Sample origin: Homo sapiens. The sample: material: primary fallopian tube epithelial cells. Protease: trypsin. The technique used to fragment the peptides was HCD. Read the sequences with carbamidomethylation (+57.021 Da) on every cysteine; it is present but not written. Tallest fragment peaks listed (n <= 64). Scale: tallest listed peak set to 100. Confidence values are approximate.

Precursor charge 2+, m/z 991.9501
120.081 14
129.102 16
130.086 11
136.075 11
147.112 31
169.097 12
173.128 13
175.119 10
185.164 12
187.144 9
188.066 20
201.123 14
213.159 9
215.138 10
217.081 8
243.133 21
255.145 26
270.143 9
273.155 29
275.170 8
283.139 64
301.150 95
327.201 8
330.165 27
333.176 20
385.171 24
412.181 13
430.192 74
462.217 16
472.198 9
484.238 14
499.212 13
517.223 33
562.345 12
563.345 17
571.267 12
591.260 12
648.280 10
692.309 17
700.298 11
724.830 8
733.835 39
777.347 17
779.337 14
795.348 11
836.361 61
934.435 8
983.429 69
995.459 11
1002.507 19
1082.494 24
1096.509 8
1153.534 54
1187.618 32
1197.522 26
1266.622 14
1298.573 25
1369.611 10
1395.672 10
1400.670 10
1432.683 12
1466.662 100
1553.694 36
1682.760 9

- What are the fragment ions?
  147.112: y1, 333.176: y3, 462.217: y4, 591.260: y5, 692.309: y6, 779.337: y7, 836.361: y8, 983.429: y9, 1082.494: y10, 1197.522: y11, 1298.573: y12, 1369.611: y13, 1466.662: y14, 733.835: y14 2+, 1553.694: y15, 777.347: y15 2+, 188.066: b2, 301.150: b3, 430.192: b4, 517.223: b5, 129.102: y1-H2O, 130.086: y1-NH3, 724.830: y14-H2O 2+, 283.139: b3-H2O, 412.181: b4-H2O, 499.212: b5-H2O, 273.155: a3, 169.097: int. PA, 173.128: int. SL-CO, 201.123: int. SL, 215.138: int. LE-CO, 217.081: int. ES, 243.133: int. LE, 270.143: int. PAT, 330.165: int. SLE, 385.171: int. ESPA, 484.238: int. PATDV, 120.081: imm F

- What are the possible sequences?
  {"[+43.0058]-GSLESPATDVFGSTEEGEK": "confident, 99%"}